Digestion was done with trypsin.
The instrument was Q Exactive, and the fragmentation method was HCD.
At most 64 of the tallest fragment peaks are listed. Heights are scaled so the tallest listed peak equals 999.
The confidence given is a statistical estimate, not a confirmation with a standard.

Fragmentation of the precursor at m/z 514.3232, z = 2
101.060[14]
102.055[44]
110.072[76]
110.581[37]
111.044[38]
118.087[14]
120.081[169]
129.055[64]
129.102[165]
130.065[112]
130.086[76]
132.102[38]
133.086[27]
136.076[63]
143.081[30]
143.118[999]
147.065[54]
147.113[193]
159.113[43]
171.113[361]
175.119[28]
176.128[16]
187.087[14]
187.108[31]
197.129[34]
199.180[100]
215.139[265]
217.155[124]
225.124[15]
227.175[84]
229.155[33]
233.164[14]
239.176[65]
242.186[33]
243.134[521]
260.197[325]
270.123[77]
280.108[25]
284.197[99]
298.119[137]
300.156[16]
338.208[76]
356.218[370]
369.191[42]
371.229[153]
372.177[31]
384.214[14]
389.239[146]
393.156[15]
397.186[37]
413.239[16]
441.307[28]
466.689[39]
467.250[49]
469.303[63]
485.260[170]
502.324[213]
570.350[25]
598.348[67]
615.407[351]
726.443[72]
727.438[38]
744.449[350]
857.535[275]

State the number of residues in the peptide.
9 residues in total.

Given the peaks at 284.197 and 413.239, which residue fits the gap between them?
They sit 129.042 apart, and that matches glutamate (E) (residue mass 129.043).

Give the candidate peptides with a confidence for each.
GLLELLELK
Confidence in the match: confident
Alternatives: none found

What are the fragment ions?
imm. E 102.055, y1-H2O+ 129.102, y1-NH3+ 130.086, a2+ 143.118, y1+ 147.113, b2+ 171.113, LL-CO internal 199.180, LE-CO internal 215.139, LE-H2O internal 225.124, LL internal 227.175, y2-H2O+ 242.186, LE internal 243.134, y2+ 260.197, b3+ 284.197, LLE-H2O internal 338.208, LLE internal 356.218, y3-H2O+ 371.229, y3+ 389.239, b4+ 413.239, LLEL internal 469.303, ELLE internal 485.260, y4+ 502.324, y5+ 615.407, y6-H2O+ 726.443, y6+ 744.449, y7+ 857.535